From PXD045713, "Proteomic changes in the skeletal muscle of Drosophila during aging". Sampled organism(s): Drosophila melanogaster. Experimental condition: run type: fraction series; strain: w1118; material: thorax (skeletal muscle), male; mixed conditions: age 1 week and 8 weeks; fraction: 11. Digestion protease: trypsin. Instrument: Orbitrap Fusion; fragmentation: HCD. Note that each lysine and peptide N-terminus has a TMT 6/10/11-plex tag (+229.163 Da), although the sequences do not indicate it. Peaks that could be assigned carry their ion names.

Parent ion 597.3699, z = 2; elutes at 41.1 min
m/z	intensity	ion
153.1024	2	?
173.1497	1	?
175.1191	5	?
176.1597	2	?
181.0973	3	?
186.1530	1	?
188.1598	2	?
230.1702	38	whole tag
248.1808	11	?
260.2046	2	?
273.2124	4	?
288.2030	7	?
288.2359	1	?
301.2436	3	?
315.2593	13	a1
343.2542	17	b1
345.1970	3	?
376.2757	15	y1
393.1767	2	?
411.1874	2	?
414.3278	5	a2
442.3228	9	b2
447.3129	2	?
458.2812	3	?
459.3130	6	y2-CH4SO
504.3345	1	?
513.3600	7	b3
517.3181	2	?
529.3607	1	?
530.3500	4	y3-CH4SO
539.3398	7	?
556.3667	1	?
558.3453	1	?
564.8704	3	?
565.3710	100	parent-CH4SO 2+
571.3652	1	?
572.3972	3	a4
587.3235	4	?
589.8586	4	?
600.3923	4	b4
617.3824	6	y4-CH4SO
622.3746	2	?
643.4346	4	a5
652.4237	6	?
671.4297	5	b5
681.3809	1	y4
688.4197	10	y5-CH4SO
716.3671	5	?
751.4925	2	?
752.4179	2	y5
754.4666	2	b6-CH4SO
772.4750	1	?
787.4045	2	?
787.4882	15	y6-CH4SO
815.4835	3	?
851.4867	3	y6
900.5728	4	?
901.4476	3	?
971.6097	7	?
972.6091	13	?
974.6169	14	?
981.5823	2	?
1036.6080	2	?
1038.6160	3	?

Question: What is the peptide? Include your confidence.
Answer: IVASAM[+15.9949]K
Match probability: 0.99
Runners-up: -

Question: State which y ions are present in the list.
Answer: y1, y4, y5 and y6.

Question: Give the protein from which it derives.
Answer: GH25683p (Dmel\CG4239, Q9VXG9), residues 115 to 121; it is shared, with other genes numbering 1.

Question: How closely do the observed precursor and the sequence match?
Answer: -0.2 ppm, based on a calculated m/z of 597.3700.